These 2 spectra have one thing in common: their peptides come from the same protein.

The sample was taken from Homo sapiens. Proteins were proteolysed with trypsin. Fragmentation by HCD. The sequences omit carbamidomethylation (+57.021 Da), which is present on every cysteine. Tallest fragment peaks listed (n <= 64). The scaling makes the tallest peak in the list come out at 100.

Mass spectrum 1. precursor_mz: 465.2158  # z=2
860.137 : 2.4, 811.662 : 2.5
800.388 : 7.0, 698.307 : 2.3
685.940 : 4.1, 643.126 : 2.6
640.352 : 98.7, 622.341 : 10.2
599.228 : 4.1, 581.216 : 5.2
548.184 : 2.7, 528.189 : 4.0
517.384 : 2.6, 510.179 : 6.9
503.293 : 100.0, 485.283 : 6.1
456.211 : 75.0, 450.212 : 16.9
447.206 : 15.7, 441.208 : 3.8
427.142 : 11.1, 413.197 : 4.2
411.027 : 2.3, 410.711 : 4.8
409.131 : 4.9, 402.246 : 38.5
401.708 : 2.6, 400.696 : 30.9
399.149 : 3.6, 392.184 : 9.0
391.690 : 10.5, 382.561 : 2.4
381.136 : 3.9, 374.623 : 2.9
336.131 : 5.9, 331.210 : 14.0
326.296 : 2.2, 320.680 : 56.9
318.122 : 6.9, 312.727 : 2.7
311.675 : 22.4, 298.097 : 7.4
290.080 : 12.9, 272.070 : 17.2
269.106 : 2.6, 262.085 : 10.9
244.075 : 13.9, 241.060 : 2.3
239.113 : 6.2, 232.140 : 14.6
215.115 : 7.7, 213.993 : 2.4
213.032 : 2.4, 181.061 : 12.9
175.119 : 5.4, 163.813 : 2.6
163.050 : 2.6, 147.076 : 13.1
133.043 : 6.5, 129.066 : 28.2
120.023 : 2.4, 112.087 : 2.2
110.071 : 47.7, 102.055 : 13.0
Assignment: [+42.0106]-SCHTAVGR - secure, 99%
Matched peaks: 102.055 is a1; 110.071 is H immonium; 112.087 is R-NH3 immonium; 133.043 is C(cam) immonium; 175.119 is y1; 215.115 is y2-NH3; 232.140 is y2; 239.113 is int HT; 262.085 is a2; 272.070 is b2-H2O; 290.080 is b2; 298.097 is int CH; 311.675 is y6-H2O++; 320.680 is y6++; 331.210 is y3; 391.690 is y7-H2O++; 392.184 is y7-NH3++; 399.149 is a3; 400.696 is y7++; 402.246 is y4; 409.131 is b3-H2O; 427.142 is b3; 456.211 is p-H2O++; 485.283 is y5-H2O; 503.293 is y5; 510.179 is b4-H2O; 528.189 is b4; 581.216 is b5-H2O; 599.228 is b5; 622.341 is y6-H2O; 640.352 is y6; 800.388 is y7

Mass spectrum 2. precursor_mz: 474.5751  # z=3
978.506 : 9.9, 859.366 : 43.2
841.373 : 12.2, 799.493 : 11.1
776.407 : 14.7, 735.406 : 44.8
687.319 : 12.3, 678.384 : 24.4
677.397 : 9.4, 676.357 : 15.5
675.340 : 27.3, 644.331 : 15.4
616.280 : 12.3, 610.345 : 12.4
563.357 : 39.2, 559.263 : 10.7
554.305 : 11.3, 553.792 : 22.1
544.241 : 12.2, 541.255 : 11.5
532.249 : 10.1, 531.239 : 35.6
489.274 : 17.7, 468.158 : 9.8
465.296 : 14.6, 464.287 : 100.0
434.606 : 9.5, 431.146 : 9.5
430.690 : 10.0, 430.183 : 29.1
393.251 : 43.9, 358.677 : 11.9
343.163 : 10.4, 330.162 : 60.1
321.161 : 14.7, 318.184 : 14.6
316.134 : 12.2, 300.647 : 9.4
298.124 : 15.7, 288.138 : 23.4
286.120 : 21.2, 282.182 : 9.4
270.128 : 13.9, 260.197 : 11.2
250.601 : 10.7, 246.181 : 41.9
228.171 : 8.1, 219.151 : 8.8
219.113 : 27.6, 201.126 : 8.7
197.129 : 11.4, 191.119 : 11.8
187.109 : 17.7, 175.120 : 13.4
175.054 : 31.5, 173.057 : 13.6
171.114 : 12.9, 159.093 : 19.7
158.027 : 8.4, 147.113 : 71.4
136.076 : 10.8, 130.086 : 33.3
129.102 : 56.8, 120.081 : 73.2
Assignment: [+42.0106]-CLKDGAGDVAFVK - secure, 99%
Matched peaks: 120.081 is F immonium; 129.102 is y1-H2O; 130.086 is y1-NH3; 147.113 is y1; 171.114 is int VA; 173.057 is int DG; 175.054 is a1; 191.119 is int AF-CO; 197.129 is y3++; 219.113 is int AF; 228.171 is y2-H2O; 246.181 is y2; 282.182 is y5++; 288.138 is a2; 298.124 is b2-H2O; 316.134 is b2; 318.184 is int VAF; 343.163 is int AGDV; 393.251 is y3; 430.183 is b8++; 464.287 is y4; 553.792 is y11++; 559.263 is b4; 563.357 is y5; 610.345 is y12++; 616.280 is b5; 678.384 is y6; 687.319 is b6; 735.406 is y7; 859.366 is b8; 978.506 is y10

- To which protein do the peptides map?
  Serotransferrin (TF, P02787).

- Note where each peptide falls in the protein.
  CLKDGAGDVAFVK (213-225), SCHTAVGR (468-475).

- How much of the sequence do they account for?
  The peptides include 21 of the 698 residues of the protein (3%).